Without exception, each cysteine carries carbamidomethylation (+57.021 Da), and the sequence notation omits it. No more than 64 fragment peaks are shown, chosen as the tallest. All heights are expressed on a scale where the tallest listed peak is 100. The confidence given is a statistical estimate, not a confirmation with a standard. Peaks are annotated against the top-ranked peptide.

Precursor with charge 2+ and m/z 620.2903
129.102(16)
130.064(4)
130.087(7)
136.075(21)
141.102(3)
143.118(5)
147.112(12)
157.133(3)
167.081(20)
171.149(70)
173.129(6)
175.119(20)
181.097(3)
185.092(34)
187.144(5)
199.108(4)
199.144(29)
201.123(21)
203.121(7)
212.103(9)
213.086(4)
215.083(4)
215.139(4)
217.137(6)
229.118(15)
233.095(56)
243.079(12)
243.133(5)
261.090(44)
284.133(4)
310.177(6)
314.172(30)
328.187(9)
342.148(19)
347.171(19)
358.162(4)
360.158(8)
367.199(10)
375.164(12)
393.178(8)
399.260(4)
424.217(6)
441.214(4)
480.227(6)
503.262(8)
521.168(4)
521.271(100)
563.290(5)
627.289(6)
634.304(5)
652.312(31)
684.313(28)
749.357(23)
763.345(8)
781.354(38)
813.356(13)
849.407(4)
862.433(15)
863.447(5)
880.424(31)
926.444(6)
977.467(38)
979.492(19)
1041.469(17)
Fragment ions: 147.112 is y1, 310.177 is y2, 367.199 is y3, 424.217 is y4, 521.271 is y5, 652.312 is y6, 781.354 is y7, 880.424 is y8, 979.492 is y9, 261.090 is b2, 360.158 is b3, 129.102 is y1-H2O, 130.087 is y1-NH3, 763.345 is y7-H2O, 243.079 is b2-H2O, 342.148 is b3-H2O, 441.214 is b4-H2O, 233.095 is a2, 201.123 is int(VE-CO), 212.103 is int(PGG), 229.118 is int(VE), 328.187 is int(VVE), 375.164 is int(PGGY), 136.075 is imm(Y)
Candidates, best first:
* EMVVEMPGGYK	0.99
Molecular formula: C54H86N12O17S2; Precursor mass error: -1.2 ppm; Explained intensity: 51%; Cleavages seen: 9 of 10; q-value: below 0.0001; Protein match: L-carnitine dehydratase/bile acid-inducible protein F (Rmet_5895, Q1LAS2); Location: 335-345; Taxon: Cupriavidus metallidurans; Observed mass: 1238.566 Da; Residues whose order the peaks leave open: E1-M2
Probably co-isolated: VVDLEGFGM[+15.9949]TR (2+, m/z 620.31): 175.119 is y1, 199.144 is b2, 314.172 is b3, 480.227 is y4, 627.289 is y5, 684.313 is y6, 813.356 is y7, 926.444 is y8, 1041.469 is y9

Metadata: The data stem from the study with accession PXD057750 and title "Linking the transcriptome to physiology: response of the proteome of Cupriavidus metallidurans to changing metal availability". The sample was obtained from Cupriavidus metallidurans CH34. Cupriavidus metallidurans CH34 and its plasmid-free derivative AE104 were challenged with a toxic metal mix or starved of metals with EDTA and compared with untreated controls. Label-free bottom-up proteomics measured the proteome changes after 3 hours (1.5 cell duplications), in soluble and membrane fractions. The sample: medium: Tris-buffered mineral salt medium with sodium gluconate. The proteins underwent trypsin digestion. Data were collected with HCD fragmentation on Orbitrap Exploris 480.